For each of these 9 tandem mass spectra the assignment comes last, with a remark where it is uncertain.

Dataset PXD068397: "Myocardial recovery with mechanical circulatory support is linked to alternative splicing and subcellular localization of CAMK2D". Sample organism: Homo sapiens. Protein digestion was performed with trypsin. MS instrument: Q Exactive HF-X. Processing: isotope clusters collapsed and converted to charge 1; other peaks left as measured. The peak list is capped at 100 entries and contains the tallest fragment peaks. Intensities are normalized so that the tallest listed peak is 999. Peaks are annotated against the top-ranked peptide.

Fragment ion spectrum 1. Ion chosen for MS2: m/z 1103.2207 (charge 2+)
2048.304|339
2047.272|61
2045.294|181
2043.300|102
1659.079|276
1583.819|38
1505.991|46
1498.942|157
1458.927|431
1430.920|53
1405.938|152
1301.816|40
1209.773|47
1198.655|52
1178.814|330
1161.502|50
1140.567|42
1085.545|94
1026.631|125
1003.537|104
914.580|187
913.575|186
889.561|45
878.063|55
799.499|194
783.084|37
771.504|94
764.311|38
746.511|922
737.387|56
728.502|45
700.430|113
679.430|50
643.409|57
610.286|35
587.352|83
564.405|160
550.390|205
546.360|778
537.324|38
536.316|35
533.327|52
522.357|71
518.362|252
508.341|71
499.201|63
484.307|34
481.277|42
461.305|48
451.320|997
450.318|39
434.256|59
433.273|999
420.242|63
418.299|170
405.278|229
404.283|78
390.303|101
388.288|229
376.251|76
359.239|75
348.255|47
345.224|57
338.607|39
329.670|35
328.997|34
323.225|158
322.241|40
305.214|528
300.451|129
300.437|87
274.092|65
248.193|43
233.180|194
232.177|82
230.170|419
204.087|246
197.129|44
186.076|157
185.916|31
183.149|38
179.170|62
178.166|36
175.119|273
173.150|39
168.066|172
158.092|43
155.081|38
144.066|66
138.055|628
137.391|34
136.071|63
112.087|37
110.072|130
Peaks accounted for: 155.081 int PG, 197.129 int PV, 305.214 cleaved tag, 405.278 a1+, 433.273 b1+, 451.320 y1+, 481.277 int PGVNI, 518.362 a2+, 546.360 b2+, 550.390 y2+, 643.409 b3+, 700.430 b4+, 728.502 y4-H2O+, 746.511 y4+, 771.504 a5+, 799.499 b5+, 878.063 y11-NH3++, 913.575 int PGVNIK[+304.2071], 914.580 int PGVNIK[+304.2071] M+1, 1026.631 b7+, 1178.814 y5+, 1405.938 y7+, 1458.927 b8+, 1659.079 y10+
Likeliest peptide: [+304.2071]-QLPGVNIK[+304.2071]PVVK[+304.2071] isolated at M+1
Estimated probability: 99%
PTMs: a TMTpro tag on the N-terminus, a TMTpro tag on K8 and a TMTpro tag on K12
Molecular formula: C84[13C]21H181N19[15N]6O24
Matched intensity: 52%
Species: Homo sapiens
Order not fixed by the main ion series: N6-I7, P9-V10

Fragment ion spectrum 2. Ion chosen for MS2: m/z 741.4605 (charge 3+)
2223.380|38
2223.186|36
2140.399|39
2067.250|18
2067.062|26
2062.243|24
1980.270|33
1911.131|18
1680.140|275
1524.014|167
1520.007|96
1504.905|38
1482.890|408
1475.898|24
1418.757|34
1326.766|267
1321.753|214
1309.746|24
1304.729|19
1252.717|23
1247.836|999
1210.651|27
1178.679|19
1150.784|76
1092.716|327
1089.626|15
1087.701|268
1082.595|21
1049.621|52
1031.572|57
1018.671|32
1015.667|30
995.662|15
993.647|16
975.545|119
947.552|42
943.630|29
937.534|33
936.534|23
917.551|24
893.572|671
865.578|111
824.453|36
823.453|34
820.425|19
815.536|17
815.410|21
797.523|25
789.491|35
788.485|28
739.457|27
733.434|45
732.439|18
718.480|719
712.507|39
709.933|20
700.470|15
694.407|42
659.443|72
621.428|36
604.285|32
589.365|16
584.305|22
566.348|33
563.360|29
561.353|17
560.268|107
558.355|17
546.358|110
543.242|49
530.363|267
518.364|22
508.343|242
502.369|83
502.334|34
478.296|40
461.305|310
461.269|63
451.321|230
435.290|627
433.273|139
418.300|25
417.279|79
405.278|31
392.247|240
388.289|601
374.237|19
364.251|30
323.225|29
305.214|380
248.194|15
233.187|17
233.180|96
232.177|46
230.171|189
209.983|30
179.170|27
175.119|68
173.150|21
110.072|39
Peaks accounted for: 305.214 cleaved tag, 364.251 a1+, 392.247 b1+, 451.321 y1+, 508.343 y2+, 543.242 b2+, 621.428 y3+, 700.470 y4-H2O+, 718.480 y4+, 797.523 int PK[+304.2071]PIG, 947.552 a3+, 975.545 b3+, 1150.784 y5+, 1247.836 y6+, 1504.905 b5+, 1680.140 y7+
Likeliest peptide: [+304.2071]-SC[+47.9847]K[+304.2071]PK[+304.2071]PIGK[+304.2071]
Estimated probability: 90%
PTMs: a TMTpro tag on the N-terminus, trioxidation on C2, a TMTpro tag on K3, a TMTpro tag on K5 and a TMTpro tag on K9
Molecular formula: C74[13C]28H176N16[15N]8O26S
Matched intensity: 33%
Species: Homo sapiens
Order not fixed by the main ion series: none

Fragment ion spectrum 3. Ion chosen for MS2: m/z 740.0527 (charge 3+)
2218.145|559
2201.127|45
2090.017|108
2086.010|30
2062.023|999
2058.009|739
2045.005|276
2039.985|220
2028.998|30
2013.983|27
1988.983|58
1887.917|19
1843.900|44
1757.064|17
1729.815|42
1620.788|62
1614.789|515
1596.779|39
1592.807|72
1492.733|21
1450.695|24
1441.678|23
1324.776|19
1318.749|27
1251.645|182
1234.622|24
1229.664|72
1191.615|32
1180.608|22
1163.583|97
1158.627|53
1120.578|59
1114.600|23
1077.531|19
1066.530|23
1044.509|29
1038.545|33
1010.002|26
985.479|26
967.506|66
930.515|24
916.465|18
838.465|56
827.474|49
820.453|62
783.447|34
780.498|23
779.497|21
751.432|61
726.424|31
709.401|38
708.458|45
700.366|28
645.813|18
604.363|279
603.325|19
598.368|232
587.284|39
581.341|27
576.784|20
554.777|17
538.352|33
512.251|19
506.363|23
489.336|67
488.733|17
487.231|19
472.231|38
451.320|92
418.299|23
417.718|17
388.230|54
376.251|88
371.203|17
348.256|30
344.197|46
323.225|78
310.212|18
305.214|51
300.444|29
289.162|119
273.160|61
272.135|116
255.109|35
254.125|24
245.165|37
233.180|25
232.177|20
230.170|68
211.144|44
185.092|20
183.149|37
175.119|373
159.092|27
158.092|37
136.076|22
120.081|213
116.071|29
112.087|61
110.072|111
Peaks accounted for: none made
Likeliest peptide: not identified

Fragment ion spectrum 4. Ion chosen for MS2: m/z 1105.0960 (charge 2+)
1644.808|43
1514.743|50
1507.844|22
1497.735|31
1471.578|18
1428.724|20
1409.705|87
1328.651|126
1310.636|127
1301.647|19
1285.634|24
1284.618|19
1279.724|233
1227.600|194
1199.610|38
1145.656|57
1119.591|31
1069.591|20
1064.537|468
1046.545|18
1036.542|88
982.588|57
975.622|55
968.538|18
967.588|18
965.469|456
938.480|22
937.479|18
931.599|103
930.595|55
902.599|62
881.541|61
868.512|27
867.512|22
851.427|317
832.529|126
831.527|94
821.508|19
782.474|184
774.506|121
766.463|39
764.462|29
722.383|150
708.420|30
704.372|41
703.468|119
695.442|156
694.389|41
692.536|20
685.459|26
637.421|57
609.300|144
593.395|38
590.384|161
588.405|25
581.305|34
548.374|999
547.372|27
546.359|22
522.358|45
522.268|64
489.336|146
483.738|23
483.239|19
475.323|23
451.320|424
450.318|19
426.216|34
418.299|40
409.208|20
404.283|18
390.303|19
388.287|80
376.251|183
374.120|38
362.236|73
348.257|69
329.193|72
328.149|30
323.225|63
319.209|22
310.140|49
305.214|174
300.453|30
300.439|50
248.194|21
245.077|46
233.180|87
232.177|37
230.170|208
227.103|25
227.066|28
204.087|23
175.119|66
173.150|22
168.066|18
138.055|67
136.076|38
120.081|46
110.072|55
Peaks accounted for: 120.081 imm. F, 136.076 imm. Y, 305.214 cleaved tag, 362.236 b1+, 451.320 y1+, 522.268 b2+, 548.374 y2+, 581.305 a3+, 609.300 b3+, 694.389 a4+, 695.442 y3+, 704.372 b4-H2O+, 722.383 b4+, 764.462 y4-H2O+, 782.474 y4+, 851.427 b5+, 881.541 y5+, 937.479 a6+, 938.480 a6+ M+1, 965.469 b6+, 982.588 y6+, 1036.542 a7+, 1064.537 b7+, 1145.656 y7+, 1199.610 a8+, 1227.600 b8+, 1310.636 b9-H2O+, 1328.651 b9+, 1409.705 b10-H2O+, 1497.735 b11-NH3+, 1514.743 b11+
Likeliest peptide: [+304.2071]-GC[+57.0215]SLENVYTVSFPK[+304.2071]
Estimated probability: 99%
PTMs: a TMTpro tag on the N-terminus, carbamidomethylation on C2 and a TMTpro tag on K14
Molecular formula: C87[13C]14H159N19[15N]4O29S
Matched intensity: 57%
Species: Homo sapiens
Order not fixed by the main ion series: none

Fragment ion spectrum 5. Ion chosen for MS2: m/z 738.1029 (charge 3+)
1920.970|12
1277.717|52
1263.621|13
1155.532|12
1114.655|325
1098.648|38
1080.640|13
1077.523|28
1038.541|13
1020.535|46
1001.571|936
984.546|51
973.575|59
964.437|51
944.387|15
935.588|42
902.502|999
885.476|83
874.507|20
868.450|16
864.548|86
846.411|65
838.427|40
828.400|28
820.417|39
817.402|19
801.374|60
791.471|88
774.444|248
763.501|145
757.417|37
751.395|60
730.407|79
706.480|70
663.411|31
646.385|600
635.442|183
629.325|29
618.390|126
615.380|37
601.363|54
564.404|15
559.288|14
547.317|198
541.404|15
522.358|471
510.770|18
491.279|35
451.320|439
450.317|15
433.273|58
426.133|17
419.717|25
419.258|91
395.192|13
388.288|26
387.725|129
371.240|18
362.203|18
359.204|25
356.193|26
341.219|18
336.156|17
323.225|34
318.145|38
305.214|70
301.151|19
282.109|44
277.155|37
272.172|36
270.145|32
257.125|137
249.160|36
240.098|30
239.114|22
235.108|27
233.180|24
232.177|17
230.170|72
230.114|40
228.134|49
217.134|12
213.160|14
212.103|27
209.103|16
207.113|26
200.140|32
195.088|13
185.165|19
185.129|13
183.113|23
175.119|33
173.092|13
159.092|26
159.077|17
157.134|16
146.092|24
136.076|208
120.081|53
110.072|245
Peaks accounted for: 136.076 imm. Y, 157.134 int AL-CO, 159.077 int TG, 173.092 int AT, 185.129 int AL, 185.165 int VI-CO, 200.140 int VQ-CO, 207.113 int YA-CO, 212.103 int ATG-H2O, 213.160 int VI, 228.134 int VQ, 230.114 int ATG, 235.108 int YA, 249.160 int IY-CO, 257.125 int QQ, 277.155 int IY, 301.151 int ATGA, 305.214 cleaved tag, 318.145 int YAT-H2O, 336.156 int YAT, 341.219 int QVI, 356.193 int VQQ, 433.273 b1+, 451.320 y1+, 522.358 y2+, 547.317 b2+, 618.390 a3+, 635.442 y3+, 646.385 b3+, 706.480 y4+, 757.417 b4-NH3+, 763.501 y5+, 774.444 b4+, 864.548 y6+, 874.507 a5+, 885.476 b5-NH3+, 902.502 b5+, 935.588 y7+, 973.575 a6+, 984.546 b6-NH3+, 1001.571 b6+, 1080.640 y8-H2O+, 1098.648 y8+, 1114.655 b7+, 1277.717 b8+
Likeliest peptide: [+304.2071]-QNVQQVIYATGALAK[+304.2071]
Estimated probability: 99%
PTMs: a TMTpro tag on the N-terminus and a TMTpro tag on K15
Molecular formula: C87[13C]14H168N22[15N]4O28
Matched intensity: 75%
Species: Homo sapiens
Order not fixed by the main ion series: none

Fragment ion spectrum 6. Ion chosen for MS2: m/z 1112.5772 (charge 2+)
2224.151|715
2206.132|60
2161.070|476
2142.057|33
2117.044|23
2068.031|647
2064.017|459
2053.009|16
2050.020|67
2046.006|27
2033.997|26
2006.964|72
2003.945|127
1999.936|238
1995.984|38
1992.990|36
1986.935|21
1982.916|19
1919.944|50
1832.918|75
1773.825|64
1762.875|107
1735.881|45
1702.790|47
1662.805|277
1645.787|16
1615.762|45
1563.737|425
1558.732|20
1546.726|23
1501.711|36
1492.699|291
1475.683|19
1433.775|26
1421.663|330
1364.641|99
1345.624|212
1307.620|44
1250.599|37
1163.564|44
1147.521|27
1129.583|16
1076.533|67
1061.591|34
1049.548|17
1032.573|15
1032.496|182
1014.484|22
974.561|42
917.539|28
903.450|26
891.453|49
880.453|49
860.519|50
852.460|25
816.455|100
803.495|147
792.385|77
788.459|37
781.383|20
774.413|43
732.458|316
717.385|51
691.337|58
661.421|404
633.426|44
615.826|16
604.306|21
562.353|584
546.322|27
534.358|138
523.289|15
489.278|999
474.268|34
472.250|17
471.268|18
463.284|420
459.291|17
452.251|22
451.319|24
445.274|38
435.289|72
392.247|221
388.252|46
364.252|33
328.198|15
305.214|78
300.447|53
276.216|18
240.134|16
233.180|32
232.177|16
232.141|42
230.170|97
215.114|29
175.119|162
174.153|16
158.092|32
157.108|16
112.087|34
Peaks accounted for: 112.087 imm. R-NH3, 157.108 y1-H2O+, 158.092 y1-NH3+, 175.119 y1+, 215.114 y2-NH3+, 232.141 y2+, 305.214 cleaved tag, 328.198 y3-NH3+, 364.252 a1+, 392.247 b1+, 435.289 a2+, 445.274 b2-H2O+, 463.284 b2+, 471.268 y5-H2O+, 472.250 y5-NH3+, 489.278 y5+, 534.358 a3+, 562.353 b3+, 604.306 y6+, 633.426 a4+, 661.421 b4+, 691.337 y7+, 732.458 b5+, 792.385 y8+, 803.495 b6+, 860.519 b7+, 891.453 y9+, 917.539 b8+, 974.561 b9+, 1061.591 b10+, 1076.533 y11+, 1163.564 y12+, 1250.599 y13+, 1307.620 y14+, 1364.641 y15+, 1421.663 y16+, 1475.683 y17-NH3+, 1492.699 y17+, 1563.737 y18+, 1645.787 y19-NH3+, 1662.805 y19+, 1735.881 b17+, 1832.918 y21+, 2224.151 parent+
Likeliest peptide: [+304.2071]-SAVVAAGGGSSGQVTSN[+0.9840]GSIGR
Estimated probability: 99%
PTMs: a TMTpro tag on the N-terminus and deamidation on N17
Molecular formula: C84[13C]7H155N27[15N]2O35
Matched intensity: 62%
Species: Homo sapiens
Order not fixed by the main ion series: G12-Q13, G18-I20

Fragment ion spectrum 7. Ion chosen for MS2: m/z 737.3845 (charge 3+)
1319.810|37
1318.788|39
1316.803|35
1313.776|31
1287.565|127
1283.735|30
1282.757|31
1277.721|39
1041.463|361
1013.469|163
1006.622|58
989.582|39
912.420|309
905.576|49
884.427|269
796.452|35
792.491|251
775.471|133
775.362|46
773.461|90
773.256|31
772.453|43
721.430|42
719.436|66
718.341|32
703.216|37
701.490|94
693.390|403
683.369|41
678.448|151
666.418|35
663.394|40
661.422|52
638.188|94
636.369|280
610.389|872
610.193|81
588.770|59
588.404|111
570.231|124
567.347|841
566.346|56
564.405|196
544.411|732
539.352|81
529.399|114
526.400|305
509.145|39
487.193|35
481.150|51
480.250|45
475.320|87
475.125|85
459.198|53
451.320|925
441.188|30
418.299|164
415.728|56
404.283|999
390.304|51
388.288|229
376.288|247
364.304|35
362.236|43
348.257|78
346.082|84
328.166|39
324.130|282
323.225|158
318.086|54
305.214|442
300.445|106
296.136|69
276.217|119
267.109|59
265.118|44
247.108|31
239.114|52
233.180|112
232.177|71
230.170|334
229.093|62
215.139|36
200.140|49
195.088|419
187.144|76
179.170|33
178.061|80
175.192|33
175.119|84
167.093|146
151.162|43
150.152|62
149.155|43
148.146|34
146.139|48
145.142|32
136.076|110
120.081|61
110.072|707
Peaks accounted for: 110.072 imm. H, 136.076 imm. Y, 305.214 cleaved tag, 324.130 int GHE, 346.082 int C[+47.9847]GH, 376.288 a1+, 404.283 b1+, 451.320 y1+, 475.125 int C[+47.9847]GHE, 487.193 int GHEY, 509.145 int YC[+47.9847]GH, 539.352 a2+, 564.405 y2+, 567.347 b2+, 661.422 y3-NH3+, 678.448 y3+, 718.341 b3+, 775.362 b4+, 775.471 y4-NH3+, 792.491 y4+, 884.427 a5+, 905.576 y5+, 912.420 b5+, 1006.622 y6+, 1013.469 a6+, 1041.463 b6+, 1287.565 b8-H2O+
Likeliest peptide: [+304.2071]-VYC[+47.9847]GHEYTINNLK[+304.2071]
Estimated probability: 90%
PTMs: a TMTpro tag on the N-terminus, trioxidation on C3 and a TMTpro tag on K13
Molecular formula: C85[13C]14H154N20[15N]4O30S
Matched intensity: 48%
Species: Homo sapiens
Order not fixed by the main ion series: none

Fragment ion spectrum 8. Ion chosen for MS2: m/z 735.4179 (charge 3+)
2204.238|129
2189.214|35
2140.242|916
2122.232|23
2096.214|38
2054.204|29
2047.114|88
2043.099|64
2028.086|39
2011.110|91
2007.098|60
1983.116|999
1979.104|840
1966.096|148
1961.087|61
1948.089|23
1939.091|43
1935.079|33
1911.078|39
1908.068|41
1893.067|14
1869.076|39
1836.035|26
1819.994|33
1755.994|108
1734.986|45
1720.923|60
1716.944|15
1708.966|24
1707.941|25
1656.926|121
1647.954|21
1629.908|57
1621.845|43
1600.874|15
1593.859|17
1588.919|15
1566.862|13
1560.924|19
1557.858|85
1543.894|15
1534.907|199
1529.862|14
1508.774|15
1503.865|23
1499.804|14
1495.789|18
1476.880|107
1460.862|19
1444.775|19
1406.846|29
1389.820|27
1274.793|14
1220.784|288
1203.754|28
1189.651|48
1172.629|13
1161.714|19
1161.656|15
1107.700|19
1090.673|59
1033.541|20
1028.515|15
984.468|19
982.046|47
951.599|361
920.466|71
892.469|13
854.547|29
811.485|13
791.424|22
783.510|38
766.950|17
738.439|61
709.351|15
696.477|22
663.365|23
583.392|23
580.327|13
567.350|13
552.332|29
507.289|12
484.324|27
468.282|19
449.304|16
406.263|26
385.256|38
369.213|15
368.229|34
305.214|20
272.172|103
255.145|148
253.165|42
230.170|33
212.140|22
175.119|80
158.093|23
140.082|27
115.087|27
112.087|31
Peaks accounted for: 112.087 imm. R-NH3, 158.093 y1-NH3+, 175.119 y1+, 255.145 y2-NH3+, 272.172 y2+, 305.214 cleaved tag, 368.229 y3-NH3+, 369.213 int PASL, 385.256 y3+, 406.263 b1+, 468.282 int PASLV, 484.324 y4+, 552.332 a3+, 567.350 int PASLVV, 580.327 b3+, 583.392 y5+, 663.365 b4-CH4SO+, 696.477 y6+, 709.351 b4-H2O+, 783.510 y7+, 791.424 b6-CH4SO+, 854.547 y8+, 920.466 b7-CH4SO+, 951.599 y9+, 984.468 b7+, 1090.673 y10-NH3+, 1107.700 y10+, 1189.651 b9-CH4SO+, 1203.754 y11-NH3+, 1220.784 y11+, 1389.820 y13-NH3+, 1406.846 y13+, 1444.775 b12-CH4SO+, 1460.862 y14-NH3+, 1508.774 b12+, 1557.858 b13-CH4SO+, 1560.924 y15-CH4SO+, 1593.859 a13+, 1621.845 b13+, 1647.954 y16-CH4SO+, 1656.926 b14-CH4SO+, 1720.923 b14+, 1734.986 y17-CH4SO+, 1755.994 b15-CH4SO+, 1819.994 b15+, 1869.076 b16-CH4SO+, 2204.238 parent+
Likeliest peptide: [+304.2071]-TSSM[+15.9949]AGELRPASLVVLPR
Estimated probability: 99%
PTMs: a TMTpro tag on the N-terminus and oxidation on M4
Molecular formula: C89[13C]7H167N25[15N]2O29S
Matched intensity: 35%
Species: Homo sapiens
Order not fixed by the main ion series: M4-A5, G6-E7

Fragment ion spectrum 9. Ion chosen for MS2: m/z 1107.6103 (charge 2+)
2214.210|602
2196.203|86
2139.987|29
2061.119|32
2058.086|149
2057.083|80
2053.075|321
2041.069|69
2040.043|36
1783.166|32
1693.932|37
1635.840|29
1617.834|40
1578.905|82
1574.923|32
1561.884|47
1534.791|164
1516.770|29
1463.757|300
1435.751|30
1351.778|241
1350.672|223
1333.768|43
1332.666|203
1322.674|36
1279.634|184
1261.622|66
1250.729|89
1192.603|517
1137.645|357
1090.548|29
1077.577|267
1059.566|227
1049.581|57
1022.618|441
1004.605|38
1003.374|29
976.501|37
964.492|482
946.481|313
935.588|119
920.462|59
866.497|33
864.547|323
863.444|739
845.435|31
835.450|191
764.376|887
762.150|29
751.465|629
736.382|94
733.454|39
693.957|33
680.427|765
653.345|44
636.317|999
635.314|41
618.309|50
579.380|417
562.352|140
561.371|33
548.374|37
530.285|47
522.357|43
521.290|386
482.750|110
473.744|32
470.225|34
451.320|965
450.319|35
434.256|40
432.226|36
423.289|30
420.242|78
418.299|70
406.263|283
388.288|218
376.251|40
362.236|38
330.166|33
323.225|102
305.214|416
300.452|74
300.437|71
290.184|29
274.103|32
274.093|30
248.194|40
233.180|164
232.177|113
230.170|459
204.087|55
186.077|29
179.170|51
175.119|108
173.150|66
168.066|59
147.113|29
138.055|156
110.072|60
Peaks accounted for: 274.103 int DSA, 305.214 cleaved tag, 330.166 int TID, 406.263 b1+, 451.320 y1+, 521.290 b2+, 561.371 y2-H2O+, 562.352 y2-NH3+, 579.380 y2+, 618.309 b3-H2O+, 636.317 b3+, 680.427 y3+, 733.454 y4-H2O+, 736.382 a4+, 751.465 y4+, 764.376 b4+, 835.450 a5+, 845.435 b5-H2O+, 863.444 b5+, 864.547 y5+, 935.588 y6+, 946.481 b6-H2O+, 964.492 b6+, 1004.605 y7-H2O+, 1022.618 y7+, 1049.581 a7+, 1059.566 b7-H2O+, 1077.577 b7+, 1137.645 y8+, 1192.603 b8+, 1250.729 y9+, 1261.622 b9-H2O+, 1279.634 b9+, 1322.674 a10+, 1332.666 b10-H2O+, 1333.768 y10-H2O+, 1350.672 b10+, 1351.778 y10+, 1463.757 b11+, 1516.770 b12-H2O+, 1534.791 b12+, 1561.884 y12-NH3+, 1578.905 y12+, 1617.834 b13-H2O+, 1635.840 b13+, 1693.932 y13+, 2214.210 parent+
Likeliest peptide: [+304.2071]-TDDQVTIDSALATQK[+304.2071]
Estimated probability: 99%
PTMs: a TMTpro tag on the N-terminus and a TMTpro tag on K15
Molecular formula: C82[13C]14H162N20[15N]4O34
Matched intensity: 77%
Species: Homo sapiens
Order not fixed by the main ion series: none